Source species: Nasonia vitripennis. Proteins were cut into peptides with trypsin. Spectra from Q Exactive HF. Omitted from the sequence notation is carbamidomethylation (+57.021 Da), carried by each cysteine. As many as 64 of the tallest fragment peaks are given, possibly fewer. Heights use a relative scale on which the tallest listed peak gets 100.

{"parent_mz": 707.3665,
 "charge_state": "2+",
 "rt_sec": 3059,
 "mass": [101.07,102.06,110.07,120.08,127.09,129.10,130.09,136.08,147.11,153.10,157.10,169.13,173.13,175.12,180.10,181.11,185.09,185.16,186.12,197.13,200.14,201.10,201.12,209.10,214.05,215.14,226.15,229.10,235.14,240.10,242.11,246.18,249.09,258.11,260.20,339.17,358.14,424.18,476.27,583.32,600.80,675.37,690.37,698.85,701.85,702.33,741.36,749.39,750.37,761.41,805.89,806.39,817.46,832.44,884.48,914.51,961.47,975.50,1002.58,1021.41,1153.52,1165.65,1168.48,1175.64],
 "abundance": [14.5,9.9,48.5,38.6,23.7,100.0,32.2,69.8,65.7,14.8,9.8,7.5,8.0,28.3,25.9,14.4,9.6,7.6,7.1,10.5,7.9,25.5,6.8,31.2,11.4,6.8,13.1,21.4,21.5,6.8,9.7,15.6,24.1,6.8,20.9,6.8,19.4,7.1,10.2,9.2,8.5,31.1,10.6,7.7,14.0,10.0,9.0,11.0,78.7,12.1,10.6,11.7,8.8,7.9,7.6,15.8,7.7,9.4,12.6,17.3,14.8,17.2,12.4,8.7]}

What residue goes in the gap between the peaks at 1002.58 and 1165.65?
The match is tyrosine (Y): gap 163.07, residue mass 163.06.

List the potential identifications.
TM(ox)YGKDLISELK
P(correct): 99%

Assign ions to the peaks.
m/z 102.06: imm E
m/z 129.10: y1-H2O
m/z 130.09: y1-NH3
m/z 136.08: imm Y
m/z 147.11: y1
m/z 185.09: b2-CH4SO
m/z 249.09: b2
m/z 260.20: y2
m/z 476.27: y4
m/z 583.32: y10(2+)
m/z 675.37: precursor-CH4SO(2+)
m/z 698.85: precursor-NH3(2+)
m/z 817.46: y7
m/z 1002.58: y9
m/z 1165.65: y10